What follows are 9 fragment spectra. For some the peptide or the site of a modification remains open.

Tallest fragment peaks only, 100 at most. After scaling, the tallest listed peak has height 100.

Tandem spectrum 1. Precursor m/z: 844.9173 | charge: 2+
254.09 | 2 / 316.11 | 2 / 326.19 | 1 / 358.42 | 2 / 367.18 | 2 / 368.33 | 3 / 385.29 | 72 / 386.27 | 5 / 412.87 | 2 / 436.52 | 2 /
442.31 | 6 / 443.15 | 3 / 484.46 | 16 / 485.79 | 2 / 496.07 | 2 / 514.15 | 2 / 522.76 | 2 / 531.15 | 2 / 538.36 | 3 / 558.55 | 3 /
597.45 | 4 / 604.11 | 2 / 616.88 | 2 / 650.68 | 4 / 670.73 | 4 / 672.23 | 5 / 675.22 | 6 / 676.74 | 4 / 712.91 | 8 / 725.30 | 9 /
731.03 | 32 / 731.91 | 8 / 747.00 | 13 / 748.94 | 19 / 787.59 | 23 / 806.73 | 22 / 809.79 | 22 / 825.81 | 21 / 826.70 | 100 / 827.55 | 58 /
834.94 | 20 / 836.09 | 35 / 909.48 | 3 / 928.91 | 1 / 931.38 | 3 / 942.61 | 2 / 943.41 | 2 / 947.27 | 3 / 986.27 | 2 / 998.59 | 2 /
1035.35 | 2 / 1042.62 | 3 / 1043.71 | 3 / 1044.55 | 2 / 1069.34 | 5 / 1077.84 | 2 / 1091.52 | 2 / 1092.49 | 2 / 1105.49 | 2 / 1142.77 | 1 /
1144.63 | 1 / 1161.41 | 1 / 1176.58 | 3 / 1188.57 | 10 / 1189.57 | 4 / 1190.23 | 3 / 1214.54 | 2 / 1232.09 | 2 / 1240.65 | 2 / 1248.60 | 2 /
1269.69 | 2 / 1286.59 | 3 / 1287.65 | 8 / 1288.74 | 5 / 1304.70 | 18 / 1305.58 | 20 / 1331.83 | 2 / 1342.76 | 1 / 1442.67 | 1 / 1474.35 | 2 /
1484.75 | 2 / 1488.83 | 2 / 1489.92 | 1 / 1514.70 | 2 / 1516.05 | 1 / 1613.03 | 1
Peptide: QAM[Oxidation]NE[Carbamidomethyl]TSEQLVPIR (55%); or QAM[Oxidation]NETSE[Carbamidomethyl]QLVPIR (20%); or none of these (25%)
The site of the modification is ambiguous.
Matched peaks, assuming the first: 385.29 y3; 484.46 y4; 597.45 y5; 725.30 y6; 1042.62 y9; 1304.70 b11; 1514.70 b13; 367.18 y3-H2O; 368.33 y3-NH3; 947.27 b8-NH3; 1188.57 b10-NH3; 1286.59 b11-H2O; 1287.65 b11-NH3; 836.09 prec-H2O++; 386.27 y3 iso1; 1189.57 b10-NH3 iso1; 1288.74 b11-NH3 iso1

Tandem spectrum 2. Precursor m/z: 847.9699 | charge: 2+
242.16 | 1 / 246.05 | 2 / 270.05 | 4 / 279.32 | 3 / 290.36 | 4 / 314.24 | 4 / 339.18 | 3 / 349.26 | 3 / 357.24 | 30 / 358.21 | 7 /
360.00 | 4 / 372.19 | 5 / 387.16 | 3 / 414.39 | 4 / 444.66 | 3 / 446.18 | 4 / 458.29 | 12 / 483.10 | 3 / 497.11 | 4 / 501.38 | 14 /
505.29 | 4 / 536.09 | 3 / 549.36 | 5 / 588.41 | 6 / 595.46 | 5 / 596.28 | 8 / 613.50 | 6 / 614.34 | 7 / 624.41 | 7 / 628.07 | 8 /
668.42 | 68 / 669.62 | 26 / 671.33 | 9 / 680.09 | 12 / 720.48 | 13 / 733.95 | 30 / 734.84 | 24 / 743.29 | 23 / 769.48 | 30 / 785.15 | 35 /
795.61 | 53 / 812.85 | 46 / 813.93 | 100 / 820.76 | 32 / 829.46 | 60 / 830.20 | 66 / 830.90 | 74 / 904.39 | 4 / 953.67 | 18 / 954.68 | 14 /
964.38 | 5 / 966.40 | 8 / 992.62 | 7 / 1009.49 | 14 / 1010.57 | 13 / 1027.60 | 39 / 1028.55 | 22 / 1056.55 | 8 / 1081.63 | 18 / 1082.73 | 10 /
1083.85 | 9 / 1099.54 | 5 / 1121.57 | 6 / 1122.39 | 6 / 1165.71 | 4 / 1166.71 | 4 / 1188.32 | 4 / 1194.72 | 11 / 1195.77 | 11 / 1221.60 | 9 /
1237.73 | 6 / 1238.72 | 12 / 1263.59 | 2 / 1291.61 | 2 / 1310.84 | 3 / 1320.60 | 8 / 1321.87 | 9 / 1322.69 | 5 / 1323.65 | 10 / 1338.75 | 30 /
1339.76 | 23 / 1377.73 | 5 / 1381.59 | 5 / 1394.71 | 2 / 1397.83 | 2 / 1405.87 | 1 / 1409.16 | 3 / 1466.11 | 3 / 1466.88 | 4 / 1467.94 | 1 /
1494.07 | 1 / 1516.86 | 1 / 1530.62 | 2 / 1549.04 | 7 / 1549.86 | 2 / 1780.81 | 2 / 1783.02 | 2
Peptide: TQAAELQEK[Formyl]PLTPLK (90%)
Precursor error: +0.1 ppm
Share of listed intensity explained: 33%
Backbone bonds with an ion: 9 of 14
Organism: Saccharomyces cerevisiae
Matched peaks: 357.24 y3; 458.29 y4; 668.42 y6; 953.67 y8; 1081.63 y9; 1194.72 y10; 1323.65 y11; 1394.71 y12; 372.19 b4; 501.38 b5; 614.34 b6; 1027.60 b9; 1237.73 b11; 1338.75 b12; 1549.04 b14; 242.16 y2-H2O; 339.18 y3-H2O; 1377.73 y12-NH3; 596.28 b6-H2O; 1009.49 b9-H2O; 1320.60 b12-H2O; 1321.87 b12-NH3; 1310.84 a12; 358.21 y3 iso1; 669.62 y6 iso1; 1028.55 b9 iso1; 1082.73 y9 iso1; 1322.69 b12-NH3 iso1; 1339.76 b12 iso1; 1549.86 b14 iso1

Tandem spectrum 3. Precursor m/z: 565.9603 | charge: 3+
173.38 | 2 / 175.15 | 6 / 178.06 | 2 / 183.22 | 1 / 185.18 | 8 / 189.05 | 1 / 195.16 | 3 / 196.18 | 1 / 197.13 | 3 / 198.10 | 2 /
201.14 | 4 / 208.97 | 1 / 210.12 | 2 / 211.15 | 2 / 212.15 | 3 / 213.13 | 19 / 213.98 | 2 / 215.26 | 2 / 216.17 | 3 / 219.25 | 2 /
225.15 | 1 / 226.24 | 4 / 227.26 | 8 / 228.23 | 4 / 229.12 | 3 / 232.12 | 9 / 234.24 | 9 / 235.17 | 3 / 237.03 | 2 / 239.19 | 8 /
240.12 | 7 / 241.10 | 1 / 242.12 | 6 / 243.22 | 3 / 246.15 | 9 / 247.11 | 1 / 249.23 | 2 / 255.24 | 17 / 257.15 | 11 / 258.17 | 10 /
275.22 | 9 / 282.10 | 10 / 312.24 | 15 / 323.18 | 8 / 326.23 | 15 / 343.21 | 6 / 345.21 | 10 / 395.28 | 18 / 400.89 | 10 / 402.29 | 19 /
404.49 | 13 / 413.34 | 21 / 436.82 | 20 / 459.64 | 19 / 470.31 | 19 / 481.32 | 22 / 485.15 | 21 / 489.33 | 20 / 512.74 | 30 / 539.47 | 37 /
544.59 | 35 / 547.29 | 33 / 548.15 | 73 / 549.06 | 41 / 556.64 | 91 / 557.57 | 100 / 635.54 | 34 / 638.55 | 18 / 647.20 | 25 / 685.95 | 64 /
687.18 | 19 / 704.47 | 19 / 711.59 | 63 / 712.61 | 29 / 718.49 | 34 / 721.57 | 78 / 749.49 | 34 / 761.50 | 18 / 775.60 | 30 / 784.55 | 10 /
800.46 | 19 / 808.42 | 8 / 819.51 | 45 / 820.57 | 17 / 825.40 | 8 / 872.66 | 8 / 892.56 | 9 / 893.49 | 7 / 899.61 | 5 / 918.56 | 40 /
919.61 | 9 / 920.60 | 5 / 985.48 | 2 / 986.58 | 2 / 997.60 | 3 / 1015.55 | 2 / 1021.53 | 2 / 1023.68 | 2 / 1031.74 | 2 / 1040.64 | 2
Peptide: [Formyl]-LIATHTNLERDEQK (85%); or none of these (15%)
Precursor error: +0.2 ppm
Share of listed intensity explained: 24%
Backbone bonds with an ion: 8 of 13
Organism: Saccharomyces cerevisiae
Matched peaks: 275.22 y2; 459.64 y7++; 635.54 y10++; 685.95 y11++; 721.57 y12++; 255.24 b2; 326.23 b3; 892.56 b8; 1021.53 b9; 711.59 b12++; 775.60 b13++; 257.15 y2-H2O; 227.26 a2; 647.20 b11++ or b6-H2O

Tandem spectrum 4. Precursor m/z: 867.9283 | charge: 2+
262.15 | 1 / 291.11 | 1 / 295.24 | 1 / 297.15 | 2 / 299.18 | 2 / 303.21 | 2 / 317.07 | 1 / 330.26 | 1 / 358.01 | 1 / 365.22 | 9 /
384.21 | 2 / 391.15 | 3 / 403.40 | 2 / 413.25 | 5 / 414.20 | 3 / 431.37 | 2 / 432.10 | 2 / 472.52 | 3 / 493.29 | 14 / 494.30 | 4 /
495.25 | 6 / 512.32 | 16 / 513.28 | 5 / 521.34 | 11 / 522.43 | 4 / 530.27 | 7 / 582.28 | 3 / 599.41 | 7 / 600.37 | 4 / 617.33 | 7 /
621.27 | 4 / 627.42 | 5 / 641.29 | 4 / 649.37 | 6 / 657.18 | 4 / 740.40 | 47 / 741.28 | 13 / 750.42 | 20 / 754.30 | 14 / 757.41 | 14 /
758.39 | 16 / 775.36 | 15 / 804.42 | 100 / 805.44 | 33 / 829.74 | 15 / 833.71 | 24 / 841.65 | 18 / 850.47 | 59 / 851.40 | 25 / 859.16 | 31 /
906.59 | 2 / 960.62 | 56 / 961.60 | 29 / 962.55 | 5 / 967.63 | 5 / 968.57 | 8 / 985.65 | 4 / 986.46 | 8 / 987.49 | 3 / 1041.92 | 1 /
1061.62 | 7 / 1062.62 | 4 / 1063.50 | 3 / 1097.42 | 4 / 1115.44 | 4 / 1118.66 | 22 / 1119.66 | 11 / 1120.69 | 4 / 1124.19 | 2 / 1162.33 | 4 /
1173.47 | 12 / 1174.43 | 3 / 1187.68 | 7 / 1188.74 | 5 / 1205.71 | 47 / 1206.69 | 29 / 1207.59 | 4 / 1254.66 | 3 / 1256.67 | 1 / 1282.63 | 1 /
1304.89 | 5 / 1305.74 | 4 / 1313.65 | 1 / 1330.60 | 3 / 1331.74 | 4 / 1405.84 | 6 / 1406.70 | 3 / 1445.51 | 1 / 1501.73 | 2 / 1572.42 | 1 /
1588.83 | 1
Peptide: NSQTVSGTPITQTE[Carbamidomethyl]SK (70%); or none of these (30%)
Matched peaks: 521.34 y4; 649.37 y5; 750.42 y6; 960.62 y8; 1061.62 y9; 1118.66 y10; 1205.71 y11; 1405.84 y13; 330.26 b3; 431.37 b4; 530.27 b5; 617.33 b6; 775.36 b8; 985.65 b10; 1501.73 b14; 1588.83 b15; 1187.68 y11-H2O; 413.25 b4-H2O; 512.32 b5-H2O; 599.41 b6-H2O; 757.41 b8-H2O; 758.39 b8-NH3; 967.63 b10-H2O; 968.57 b10-NH3; 859.16 prec-H2O++; 522.43 y4 iso1; 961.60 y8 iso1; 1062.62 y9 iso1; 1119.66 y10 iso1; 1206.69 y11 iso1; 1406.70 y13 iso1

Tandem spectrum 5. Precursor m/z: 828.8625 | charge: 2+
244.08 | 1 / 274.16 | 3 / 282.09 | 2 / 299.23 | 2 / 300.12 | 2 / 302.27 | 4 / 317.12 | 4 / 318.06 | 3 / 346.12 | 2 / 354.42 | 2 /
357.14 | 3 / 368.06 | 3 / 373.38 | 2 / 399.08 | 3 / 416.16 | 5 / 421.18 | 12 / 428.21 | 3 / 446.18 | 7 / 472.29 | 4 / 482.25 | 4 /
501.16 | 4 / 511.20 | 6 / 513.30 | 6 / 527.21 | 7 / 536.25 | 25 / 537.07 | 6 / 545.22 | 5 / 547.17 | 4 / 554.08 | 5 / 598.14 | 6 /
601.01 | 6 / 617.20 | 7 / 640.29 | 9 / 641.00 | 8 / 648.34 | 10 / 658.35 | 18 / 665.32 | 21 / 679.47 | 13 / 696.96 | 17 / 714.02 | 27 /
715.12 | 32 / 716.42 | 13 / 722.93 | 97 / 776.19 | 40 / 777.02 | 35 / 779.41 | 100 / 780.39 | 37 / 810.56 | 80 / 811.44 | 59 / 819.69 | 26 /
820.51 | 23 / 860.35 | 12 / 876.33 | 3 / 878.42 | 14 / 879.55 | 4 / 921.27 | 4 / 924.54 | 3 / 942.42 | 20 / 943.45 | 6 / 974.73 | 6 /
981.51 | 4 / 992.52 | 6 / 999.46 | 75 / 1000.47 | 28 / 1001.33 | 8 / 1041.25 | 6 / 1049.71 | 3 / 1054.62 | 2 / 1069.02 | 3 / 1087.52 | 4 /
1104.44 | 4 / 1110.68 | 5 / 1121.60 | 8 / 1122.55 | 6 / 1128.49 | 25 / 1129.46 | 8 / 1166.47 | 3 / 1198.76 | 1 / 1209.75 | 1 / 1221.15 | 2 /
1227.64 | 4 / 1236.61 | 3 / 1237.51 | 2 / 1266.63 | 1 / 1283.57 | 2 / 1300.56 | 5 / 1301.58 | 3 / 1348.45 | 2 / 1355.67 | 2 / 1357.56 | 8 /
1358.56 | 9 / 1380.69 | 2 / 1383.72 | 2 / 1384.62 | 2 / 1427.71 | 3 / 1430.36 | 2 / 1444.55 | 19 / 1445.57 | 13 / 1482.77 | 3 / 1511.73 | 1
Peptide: VLSGD[Carbamidomethyl]EGYNEDM[Oxidation]VR (70%); or none of these (30%)
Matched peaks: 274.16 y2; 421.18 y3; 536.25 y4; 665.32 y5; 779.41 y6; 942.42 y7; 999.46 y8; 1128.49 y9; 1300.56 y10; 1357.56 y11; 679.47 y11++; 1444.55 y12; 722.93 y12++; 357.14 b4; 658.35 b6; 878.42 b8; 992.52 b9; 1121.60 b10; 1236.61 b11; 1482.77 b13; 648.34 y5-NH3; 981.51 y8-H2O; 1283.57 y10-NH3; 714.02 y12-H2O++; 511.20 b5-H2O; 640.29 b6-H2O; 860.35 b8-H2O; 1104.44 b10-NH3; 819.69 prec-H2O++; 537.07 y4 iso1; 780.39 y6 iso1; 879.55 b8 iso1; 943.45 y7 iso1; 1000.47 y8 iso1; 1122.55 b10 iso1; 1129.46 y9 iso1; 1237.51 b11 iso1; 1301.58 y10 iso1; 1445.57 y12 iso1

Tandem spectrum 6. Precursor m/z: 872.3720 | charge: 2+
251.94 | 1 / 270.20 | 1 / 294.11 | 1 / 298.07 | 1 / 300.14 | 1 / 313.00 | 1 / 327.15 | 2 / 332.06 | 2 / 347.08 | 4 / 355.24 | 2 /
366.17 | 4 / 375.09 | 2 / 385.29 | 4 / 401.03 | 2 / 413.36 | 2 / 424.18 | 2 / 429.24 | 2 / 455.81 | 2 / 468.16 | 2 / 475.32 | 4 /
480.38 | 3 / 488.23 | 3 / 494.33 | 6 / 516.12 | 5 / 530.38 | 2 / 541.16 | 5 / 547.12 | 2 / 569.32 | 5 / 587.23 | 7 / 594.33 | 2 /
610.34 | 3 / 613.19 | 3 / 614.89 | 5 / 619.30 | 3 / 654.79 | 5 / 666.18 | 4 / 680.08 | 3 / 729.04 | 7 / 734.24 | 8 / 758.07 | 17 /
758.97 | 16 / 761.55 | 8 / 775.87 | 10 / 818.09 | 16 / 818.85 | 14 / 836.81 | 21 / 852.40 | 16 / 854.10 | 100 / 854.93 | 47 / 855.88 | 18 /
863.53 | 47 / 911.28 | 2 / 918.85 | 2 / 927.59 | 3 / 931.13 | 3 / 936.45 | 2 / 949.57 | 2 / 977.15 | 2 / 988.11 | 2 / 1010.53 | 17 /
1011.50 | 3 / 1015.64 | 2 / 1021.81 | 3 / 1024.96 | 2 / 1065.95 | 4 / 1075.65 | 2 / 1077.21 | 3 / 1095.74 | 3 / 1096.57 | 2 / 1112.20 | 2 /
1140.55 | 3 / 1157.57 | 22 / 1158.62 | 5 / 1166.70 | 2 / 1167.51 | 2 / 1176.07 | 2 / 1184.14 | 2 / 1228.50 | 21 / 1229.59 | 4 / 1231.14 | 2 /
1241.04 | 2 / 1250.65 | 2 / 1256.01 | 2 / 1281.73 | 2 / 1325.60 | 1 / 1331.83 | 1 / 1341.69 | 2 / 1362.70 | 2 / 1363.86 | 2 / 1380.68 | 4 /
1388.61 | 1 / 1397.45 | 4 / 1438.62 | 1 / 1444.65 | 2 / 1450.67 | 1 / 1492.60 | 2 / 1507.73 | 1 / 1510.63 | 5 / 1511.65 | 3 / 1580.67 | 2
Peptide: ADTDLAM[Oxidation]NDDD[Carbamidomethyl]FLSK (60%); or ADTDLAM[Oxidation]NDD[Carbamidomethyl]DFLSK (10%); or ADTDLAM[Oxidation]ND[Carbamidomethyl]DDFLSK (10%); or none of these (20%)
The site of the modification is ambiguous.
Matched peaks, assuming the first: 347.08 y3; 494.33 y4; 666.18 y5; 1010.53 y8; 1157.57 y9; 1228.50 y10; 614.89 y10++; 729.04 y12++; 836.81 y14++; 516.12 b5; 587.23 b6; 734.24 b7; 1397.45 b12; 1510.63 b13; 1140.55 y9-NH3; 385.29 b4-H2O; 569.32 b6-H2O; 1492.60 b13-H2O; 488.23 a5; 863.53 prec-H2O++; 1011.50 y8 iso1; 1158.62 y9 iso1; 1229.59 y10 iso1; 1511.65 b13 iso1

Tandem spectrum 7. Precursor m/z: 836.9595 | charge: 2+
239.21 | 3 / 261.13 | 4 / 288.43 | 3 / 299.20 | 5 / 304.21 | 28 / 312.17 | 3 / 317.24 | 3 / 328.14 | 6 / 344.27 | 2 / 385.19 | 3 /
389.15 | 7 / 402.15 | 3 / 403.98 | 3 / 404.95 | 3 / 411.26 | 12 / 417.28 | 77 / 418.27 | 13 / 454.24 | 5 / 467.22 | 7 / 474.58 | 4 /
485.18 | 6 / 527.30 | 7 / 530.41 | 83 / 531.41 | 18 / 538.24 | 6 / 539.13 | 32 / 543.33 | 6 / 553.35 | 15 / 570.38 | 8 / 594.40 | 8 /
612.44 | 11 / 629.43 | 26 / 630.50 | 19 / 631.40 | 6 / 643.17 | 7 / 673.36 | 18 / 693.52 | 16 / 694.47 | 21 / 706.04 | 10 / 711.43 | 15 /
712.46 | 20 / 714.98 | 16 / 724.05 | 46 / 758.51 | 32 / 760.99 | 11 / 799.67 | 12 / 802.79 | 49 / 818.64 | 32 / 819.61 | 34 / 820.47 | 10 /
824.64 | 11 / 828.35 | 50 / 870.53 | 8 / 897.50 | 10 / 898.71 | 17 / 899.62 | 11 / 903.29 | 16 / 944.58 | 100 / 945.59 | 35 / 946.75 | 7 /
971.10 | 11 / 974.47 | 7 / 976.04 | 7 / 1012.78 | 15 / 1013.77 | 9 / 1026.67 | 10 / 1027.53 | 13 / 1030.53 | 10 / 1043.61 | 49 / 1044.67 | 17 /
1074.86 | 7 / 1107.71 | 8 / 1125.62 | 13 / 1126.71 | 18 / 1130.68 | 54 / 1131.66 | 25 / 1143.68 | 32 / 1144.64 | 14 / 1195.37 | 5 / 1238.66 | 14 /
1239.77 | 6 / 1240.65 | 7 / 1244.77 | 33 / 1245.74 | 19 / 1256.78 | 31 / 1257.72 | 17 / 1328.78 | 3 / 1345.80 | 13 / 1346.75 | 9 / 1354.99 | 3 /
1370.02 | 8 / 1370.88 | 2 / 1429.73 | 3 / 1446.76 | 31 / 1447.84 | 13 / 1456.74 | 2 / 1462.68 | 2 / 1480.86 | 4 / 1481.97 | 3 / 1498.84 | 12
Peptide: LITTNSVE[Carbamidomethyl]EVILER (75%); or none of these (25%)
Matched peaks: 304.21 y2; 417.28 y3; 530.41 y4; 629.43 y5; 758.51 y6; 944.58 y7; 1043.61 y8; 1130.68 y9; 1244.77 y10; 1345.80 y11; 673.36 y11++; 1446.76 y12; 724.05 y12++; 543.33 b5; 1143.68 b10; 1256.78 b11; 1498.84 b13; 1328.78 y11-NH3; 1429.73 y12-NH3; 714.98 y12-H2O++; 411.26 b4-H2O; 711.43 b7-H2O; 712.46 b7-NH3; 897.50 b8-H2O; 1027.53 b9-NH3; 1125.62 b10-H2O; 1126.71 b10-NH3; 1238.66 b11-H2O; 1480.86 b13-H2O; 612.44 b6-H2O or y5-NH3; 1026.67 b9-H2O or y8-NH3; 828.35 prec-H2O++; 418.27 y3 iso1; 531.41 y4 iso1; 945.59 y7 iso1; 1131.66 y9 iso1; 1144.64 b10 iso1; 1245.74 y10 iso1; 1257.72 b11 iso1; 1346.75 y11 iso1; 1447.84 y12 iso1

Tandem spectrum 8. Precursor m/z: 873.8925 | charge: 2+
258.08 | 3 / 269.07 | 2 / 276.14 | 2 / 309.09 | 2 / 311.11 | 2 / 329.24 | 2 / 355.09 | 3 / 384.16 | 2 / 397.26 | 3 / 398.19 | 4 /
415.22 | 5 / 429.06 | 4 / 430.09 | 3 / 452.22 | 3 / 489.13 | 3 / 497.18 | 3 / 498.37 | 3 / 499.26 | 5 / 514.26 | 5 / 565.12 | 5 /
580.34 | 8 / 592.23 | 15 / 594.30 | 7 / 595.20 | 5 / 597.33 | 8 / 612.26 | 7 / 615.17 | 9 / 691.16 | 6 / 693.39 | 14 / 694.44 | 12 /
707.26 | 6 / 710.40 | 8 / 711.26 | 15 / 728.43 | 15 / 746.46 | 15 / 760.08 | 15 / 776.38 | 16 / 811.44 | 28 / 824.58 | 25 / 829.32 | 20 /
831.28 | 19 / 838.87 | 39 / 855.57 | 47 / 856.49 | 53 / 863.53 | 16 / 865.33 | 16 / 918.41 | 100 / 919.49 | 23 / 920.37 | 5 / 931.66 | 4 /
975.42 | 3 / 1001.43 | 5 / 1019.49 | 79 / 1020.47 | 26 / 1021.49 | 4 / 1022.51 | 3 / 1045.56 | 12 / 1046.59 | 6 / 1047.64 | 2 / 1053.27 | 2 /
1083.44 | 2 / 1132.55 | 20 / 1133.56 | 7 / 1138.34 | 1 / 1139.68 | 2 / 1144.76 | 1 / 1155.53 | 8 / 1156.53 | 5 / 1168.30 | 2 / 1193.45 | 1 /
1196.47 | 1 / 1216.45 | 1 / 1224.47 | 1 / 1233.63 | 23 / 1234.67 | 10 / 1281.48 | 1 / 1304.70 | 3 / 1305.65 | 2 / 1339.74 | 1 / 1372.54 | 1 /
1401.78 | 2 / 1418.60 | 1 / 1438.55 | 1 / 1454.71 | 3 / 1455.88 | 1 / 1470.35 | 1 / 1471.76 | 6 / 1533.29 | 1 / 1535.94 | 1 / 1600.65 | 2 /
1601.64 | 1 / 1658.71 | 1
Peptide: VNN[Deamidated]NATLTPNDSNDEK (60%); or VN[Deamidated]NNATLTPNDSNDEK (40%)
The site of the modification is ambiguous.
Organism: Saccharomyces cerevisiae
Matched peaks, assuming the first: 276.14 y2; 592.23 y5; 707.26 y6; 918.41 y8; 1019.49 y9; 1132.55 y10; 1233.63 y11; 1304.70 y12; 824.58 y15++; 329.24 b3; 514.26 b5; 615.17 b6; 728.43 b7; 829.32 b8; 1155.53 b11; 1471.76 b14; 258.08 y2-H2O; 1001.43 y9-H2O; 311.11 b3-H2O; 497.18 b5-NH3; 597.33 b6-H2O; 710.40 b7-H2O; 711.26 b7-NH3; 811.44 b8-H2O; 1454.71 b14-NH3; 415.22 a4; 919.49 y8 iso1; 1020.47 y9 iso1; 1133.56 y10 iso1; 1156.53 b11 iso1; 1234.67 y11 iso1; 1305.65 y12 iso1; 1455.88 b14-NH3 iso1

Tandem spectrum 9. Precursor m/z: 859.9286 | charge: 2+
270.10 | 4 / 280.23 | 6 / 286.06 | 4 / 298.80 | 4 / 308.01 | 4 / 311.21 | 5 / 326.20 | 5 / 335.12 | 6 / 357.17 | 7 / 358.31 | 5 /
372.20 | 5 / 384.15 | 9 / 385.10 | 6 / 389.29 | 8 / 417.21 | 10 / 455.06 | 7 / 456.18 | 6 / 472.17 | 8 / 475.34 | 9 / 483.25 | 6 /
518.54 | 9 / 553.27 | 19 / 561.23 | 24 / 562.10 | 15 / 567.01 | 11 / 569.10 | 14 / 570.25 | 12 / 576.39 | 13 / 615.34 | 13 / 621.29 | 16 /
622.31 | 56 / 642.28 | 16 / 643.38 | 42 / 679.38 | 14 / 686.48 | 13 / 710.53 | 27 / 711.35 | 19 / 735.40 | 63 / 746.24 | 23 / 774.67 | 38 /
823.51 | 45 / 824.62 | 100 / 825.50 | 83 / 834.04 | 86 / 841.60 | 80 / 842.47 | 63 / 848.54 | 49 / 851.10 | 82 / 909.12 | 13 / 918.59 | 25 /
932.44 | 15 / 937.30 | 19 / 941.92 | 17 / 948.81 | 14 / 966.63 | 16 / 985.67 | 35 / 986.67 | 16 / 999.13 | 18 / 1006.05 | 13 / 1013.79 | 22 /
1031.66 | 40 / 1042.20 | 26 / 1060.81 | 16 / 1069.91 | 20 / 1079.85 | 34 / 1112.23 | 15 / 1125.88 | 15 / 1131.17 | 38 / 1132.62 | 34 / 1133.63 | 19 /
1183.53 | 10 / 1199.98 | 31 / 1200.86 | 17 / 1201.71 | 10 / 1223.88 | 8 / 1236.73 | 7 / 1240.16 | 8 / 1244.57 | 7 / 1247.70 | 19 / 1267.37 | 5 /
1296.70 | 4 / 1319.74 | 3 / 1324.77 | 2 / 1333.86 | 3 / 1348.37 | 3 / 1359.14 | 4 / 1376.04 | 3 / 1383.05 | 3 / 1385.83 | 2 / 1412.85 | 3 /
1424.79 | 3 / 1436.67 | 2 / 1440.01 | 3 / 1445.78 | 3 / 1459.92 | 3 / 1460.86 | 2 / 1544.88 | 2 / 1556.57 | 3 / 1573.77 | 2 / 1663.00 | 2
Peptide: ETLQDFHLIFS[Formyl]NAR (80%); or none of these (20%)
Matched peaks: 475.34 y4; 622.31 y5; 735.40 y6; 848.54 y7; 985.67 y8; 1132.62 y9; 567.01 y9++; 1247.70 y10; 472.17 b4; 1244.57 b10; 1544.88 b13; 615.34 y10-H2O++; 679.38 y11-H2O++; 326.20 b3-H2O; 1445.78 a12; 851.10 prec-H2O++; 986.67 y8 iso1; 1133.63 y9 iso1

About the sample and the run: Sampled organism(s): Saccharomyces cerevisiae. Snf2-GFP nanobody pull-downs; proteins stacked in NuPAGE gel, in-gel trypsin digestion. For digestion, trypsin was used. Mass spectrometer: Orbitrap Fusion. Fragment masses are of low resolution, good to about 0.5 m/z.